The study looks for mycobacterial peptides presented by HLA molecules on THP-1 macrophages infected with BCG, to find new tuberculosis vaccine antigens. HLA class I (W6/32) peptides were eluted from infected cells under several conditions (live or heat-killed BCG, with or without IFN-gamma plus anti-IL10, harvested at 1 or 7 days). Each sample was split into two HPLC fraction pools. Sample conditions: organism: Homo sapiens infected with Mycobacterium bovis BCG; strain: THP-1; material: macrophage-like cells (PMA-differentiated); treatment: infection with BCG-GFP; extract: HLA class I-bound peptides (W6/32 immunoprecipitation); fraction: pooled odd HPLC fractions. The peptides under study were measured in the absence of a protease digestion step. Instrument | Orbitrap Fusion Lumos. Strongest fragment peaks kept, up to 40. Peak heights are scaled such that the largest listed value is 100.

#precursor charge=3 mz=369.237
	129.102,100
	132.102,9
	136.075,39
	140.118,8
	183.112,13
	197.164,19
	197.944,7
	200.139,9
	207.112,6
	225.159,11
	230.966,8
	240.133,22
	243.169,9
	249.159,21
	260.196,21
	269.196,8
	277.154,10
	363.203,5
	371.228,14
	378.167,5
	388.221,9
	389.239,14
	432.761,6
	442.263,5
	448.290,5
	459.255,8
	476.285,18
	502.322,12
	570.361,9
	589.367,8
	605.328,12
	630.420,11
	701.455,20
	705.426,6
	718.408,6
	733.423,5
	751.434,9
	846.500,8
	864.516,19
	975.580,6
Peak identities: y1+ at 132.102, Y immonium at 136.075, int AK at 200.139, b2-NH3+ at 225.159, y2-NH3+ at 243.169, int LY-CO at 249.159, y2+ at 260.196, int LY at 277.154, int YAK at 363.203, y3-H2O+ at 371.228, b3-NH3+ at 388.221, y3+ at 389.239, y7++ at 432.761, int AKLE at 442.263, a4+ at 448.290, b4-NH3+ at 459.255, b4+ at 476.285, y4+ at 502.322, y5+ at 630.420, y6+ at 701.455, b7+ at 846.500, y7+ at 864.516
Candidates, best first:
1. KLYAKLEKL | very high, 99%
Monoisotopic mass: 1104.6907 Da | Bonds covered: 7 of 8 | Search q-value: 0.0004 | Protein: Centrosomal protein CEP57L1 (CEP57L1, Q8IYX8) | Residues: 167-175 | Stretches of unproven order: K1-L2